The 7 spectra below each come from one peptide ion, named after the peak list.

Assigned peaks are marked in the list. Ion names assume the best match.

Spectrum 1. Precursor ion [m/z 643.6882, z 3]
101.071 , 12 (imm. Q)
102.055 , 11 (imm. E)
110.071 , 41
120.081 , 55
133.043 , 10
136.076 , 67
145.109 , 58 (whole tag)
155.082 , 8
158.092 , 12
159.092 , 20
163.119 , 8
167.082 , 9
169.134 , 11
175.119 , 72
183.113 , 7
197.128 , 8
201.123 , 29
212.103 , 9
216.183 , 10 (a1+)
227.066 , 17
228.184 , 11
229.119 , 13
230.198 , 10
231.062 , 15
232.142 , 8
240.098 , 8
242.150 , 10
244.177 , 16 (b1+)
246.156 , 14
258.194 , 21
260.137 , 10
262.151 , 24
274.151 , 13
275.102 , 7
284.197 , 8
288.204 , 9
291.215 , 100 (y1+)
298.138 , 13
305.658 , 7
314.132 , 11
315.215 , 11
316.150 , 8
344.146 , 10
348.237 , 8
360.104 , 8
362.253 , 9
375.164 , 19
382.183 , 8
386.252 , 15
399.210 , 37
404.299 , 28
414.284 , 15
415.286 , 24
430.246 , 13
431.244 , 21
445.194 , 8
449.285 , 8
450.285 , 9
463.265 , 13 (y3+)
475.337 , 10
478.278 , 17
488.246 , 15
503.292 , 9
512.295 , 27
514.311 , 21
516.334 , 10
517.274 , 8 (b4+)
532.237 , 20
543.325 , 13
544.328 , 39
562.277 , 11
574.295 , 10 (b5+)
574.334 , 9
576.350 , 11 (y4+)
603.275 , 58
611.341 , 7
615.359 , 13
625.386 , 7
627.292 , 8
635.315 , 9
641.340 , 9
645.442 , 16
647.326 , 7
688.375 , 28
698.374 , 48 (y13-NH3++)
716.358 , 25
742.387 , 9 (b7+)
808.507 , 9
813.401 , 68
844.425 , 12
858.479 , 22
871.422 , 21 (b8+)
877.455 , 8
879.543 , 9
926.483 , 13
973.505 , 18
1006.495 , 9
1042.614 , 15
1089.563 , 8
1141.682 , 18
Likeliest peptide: [+144.1021]-VSEGGPAEIAGLQIGDK[+144.1021] (confidence 90%)

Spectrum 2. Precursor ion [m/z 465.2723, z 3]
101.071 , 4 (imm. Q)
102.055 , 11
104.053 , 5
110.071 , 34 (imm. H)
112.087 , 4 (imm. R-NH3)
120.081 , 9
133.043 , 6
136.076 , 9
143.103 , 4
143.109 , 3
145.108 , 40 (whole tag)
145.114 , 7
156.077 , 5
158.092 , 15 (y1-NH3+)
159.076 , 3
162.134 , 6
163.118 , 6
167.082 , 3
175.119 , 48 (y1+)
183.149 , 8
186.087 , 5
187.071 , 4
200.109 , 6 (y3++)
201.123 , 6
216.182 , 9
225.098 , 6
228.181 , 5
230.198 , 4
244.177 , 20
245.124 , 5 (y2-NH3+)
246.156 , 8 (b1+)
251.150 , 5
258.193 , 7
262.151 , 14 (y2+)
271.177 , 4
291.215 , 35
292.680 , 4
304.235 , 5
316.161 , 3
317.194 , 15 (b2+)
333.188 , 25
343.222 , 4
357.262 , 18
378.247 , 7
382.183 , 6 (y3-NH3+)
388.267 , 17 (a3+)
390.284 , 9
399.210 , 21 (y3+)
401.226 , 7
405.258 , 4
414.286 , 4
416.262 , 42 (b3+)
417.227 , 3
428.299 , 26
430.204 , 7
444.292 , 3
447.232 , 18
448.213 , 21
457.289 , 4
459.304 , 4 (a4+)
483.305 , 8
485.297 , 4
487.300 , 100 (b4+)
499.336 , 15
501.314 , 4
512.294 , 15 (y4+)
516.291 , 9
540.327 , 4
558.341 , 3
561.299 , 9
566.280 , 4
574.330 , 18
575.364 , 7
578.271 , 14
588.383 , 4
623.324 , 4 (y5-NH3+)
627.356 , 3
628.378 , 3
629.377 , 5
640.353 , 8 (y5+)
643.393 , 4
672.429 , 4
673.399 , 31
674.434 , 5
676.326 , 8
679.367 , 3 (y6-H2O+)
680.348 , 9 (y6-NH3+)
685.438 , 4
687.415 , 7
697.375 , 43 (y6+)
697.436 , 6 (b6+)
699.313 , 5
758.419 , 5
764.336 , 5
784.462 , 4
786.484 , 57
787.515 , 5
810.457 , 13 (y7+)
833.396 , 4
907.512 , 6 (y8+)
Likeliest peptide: [+144.1021]-TAVAPLGQLHSR (confidence 99%)

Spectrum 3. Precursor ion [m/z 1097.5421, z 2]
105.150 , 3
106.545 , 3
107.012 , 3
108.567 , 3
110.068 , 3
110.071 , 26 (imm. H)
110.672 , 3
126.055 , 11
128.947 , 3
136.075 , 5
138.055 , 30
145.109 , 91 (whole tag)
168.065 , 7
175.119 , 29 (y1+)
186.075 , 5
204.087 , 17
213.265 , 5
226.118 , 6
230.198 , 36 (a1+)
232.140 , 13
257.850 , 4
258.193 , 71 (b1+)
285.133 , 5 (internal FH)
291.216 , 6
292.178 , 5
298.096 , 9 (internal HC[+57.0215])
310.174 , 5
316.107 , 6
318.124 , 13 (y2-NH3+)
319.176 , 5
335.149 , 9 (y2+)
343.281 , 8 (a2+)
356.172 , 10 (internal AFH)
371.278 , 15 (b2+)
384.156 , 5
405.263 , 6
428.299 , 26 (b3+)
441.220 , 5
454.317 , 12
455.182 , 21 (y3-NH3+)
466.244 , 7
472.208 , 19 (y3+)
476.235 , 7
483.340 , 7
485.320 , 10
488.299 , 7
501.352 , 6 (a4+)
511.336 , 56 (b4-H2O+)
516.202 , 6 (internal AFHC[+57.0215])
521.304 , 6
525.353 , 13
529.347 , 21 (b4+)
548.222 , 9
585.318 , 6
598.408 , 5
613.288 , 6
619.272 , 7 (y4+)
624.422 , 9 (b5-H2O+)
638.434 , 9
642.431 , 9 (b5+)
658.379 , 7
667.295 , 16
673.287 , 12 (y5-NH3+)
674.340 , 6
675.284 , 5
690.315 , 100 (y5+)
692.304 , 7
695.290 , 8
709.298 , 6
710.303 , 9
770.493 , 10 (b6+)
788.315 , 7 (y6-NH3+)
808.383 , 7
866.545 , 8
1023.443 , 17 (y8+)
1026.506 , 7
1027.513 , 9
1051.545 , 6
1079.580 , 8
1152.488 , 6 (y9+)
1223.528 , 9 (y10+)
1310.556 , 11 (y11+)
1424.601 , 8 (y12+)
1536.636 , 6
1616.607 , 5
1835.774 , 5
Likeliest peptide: [+144.1021]-IIGTLQNSAEFADAFHC[+57.0215]R (confidence 99%)

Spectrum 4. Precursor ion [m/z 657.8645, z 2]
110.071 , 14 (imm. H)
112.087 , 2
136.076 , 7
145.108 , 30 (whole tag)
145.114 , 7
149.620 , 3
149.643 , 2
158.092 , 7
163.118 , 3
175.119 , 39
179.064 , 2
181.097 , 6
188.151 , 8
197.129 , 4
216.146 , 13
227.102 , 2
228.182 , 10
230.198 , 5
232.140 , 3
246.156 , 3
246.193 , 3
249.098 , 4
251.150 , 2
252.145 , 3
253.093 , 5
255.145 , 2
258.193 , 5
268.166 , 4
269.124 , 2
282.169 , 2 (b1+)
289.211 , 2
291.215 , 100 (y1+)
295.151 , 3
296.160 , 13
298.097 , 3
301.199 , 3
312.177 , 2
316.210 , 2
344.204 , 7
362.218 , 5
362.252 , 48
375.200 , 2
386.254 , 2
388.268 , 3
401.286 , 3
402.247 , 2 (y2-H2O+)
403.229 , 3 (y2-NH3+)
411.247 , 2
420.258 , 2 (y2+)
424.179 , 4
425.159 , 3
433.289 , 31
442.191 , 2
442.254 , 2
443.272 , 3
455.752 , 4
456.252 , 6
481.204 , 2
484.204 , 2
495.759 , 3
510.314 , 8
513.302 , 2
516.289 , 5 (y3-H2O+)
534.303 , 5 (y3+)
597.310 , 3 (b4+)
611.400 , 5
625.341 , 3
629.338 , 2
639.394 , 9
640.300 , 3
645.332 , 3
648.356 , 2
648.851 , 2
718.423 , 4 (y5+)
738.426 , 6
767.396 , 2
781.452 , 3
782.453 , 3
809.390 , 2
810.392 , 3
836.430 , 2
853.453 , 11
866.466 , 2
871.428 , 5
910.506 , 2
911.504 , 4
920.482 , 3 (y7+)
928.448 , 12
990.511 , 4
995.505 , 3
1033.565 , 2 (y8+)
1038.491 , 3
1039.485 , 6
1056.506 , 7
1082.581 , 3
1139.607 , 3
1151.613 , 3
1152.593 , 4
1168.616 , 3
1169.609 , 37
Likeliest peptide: [+144.1021]-HLSDAINEK[+144.1021] (confidence 99%)

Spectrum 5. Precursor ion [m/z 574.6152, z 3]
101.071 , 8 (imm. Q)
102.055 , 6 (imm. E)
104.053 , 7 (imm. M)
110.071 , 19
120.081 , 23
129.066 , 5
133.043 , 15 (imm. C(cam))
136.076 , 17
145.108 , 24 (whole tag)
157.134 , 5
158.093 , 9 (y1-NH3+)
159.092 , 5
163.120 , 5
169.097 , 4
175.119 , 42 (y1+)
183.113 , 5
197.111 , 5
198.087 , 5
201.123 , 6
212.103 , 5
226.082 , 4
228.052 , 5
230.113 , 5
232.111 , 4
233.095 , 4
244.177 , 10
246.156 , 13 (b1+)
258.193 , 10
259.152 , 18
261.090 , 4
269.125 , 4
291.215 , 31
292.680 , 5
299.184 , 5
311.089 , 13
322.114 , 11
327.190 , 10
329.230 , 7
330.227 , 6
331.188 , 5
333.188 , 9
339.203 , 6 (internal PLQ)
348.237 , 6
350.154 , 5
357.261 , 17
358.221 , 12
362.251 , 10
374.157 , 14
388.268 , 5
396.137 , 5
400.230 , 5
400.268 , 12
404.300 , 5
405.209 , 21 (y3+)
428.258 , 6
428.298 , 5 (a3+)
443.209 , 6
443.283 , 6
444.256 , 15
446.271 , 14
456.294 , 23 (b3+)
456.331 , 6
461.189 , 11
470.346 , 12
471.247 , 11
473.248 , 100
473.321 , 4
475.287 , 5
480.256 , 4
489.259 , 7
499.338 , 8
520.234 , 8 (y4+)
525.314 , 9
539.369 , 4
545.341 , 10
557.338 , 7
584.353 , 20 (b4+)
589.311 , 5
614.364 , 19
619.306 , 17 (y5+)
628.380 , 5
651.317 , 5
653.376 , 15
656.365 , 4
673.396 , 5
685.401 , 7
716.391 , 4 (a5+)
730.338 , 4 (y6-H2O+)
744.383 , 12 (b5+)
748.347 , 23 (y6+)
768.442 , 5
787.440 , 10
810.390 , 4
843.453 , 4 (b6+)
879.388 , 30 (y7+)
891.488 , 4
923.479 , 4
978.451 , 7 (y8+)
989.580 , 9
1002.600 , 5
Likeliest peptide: [+144.1021]-TPLQC[+57.0215]VMEVDTER (confidence 99%)

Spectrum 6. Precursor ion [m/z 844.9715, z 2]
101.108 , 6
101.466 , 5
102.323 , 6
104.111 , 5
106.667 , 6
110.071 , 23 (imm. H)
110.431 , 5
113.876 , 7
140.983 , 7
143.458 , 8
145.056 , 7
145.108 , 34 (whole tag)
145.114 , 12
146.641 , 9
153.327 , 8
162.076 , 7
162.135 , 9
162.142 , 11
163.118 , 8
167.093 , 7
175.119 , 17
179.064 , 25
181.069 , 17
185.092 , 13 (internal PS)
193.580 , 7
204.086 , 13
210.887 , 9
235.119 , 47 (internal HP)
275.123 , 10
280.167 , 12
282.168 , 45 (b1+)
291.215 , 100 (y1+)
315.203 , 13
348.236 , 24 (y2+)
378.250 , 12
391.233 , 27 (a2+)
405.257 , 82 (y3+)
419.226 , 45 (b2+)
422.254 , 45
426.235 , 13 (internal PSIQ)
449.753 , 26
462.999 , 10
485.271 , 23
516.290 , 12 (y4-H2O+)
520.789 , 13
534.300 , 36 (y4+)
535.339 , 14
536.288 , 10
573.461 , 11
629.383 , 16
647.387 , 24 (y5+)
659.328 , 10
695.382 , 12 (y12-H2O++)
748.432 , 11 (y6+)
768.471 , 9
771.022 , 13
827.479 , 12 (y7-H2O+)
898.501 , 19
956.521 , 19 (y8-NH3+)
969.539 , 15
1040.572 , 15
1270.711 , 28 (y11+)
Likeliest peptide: [+144.1021]-HHPSIQPTLEGGK[+144.1021] (confidence 99%)

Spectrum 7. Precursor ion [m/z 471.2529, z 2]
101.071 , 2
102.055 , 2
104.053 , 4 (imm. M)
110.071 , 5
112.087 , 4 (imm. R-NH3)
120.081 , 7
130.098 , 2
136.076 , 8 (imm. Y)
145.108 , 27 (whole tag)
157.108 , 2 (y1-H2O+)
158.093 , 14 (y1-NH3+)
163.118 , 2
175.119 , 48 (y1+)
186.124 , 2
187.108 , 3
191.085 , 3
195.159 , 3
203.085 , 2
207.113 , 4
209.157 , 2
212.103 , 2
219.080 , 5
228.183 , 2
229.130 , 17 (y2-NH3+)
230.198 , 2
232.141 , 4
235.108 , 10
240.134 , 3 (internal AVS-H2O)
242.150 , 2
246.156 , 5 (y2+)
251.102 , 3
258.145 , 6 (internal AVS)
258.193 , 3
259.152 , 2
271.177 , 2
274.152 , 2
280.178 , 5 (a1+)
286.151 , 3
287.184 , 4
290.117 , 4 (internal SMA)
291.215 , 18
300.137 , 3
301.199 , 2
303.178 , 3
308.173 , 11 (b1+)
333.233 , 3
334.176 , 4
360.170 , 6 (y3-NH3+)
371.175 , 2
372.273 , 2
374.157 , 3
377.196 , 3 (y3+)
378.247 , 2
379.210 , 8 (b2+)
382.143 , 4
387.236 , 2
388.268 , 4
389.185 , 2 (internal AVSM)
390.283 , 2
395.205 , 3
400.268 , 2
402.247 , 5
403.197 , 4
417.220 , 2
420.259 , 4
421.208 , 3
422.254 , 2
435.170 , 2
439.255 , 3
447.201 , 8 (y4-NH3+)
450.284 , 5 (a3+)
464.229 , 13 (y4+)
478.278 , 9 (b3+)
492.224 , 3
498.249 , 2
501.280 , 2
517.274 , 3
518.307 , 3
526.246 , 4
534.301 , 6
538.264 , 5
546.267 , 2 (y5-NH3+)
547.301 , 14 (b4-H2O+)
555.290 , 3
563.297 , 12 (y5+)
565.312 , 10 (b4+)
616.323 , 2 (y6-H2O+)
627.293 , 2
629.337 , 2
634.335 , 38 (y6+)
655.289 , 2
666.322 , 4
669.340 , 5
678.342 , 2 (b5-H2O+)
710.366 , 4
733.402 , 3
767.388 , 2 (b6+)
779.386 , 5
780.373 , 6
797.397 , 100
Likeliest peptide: [+144.1021]-YAVSMAR (confidence 99%)

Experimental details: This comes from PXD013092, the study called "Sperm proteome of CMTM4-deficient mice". This one is from Mus musculus. The sample: material: sperm; itraq mix: Cmtm4 knockout and wild type. Proteins were proteolysed with trypsin. Instrument: Q Exactive.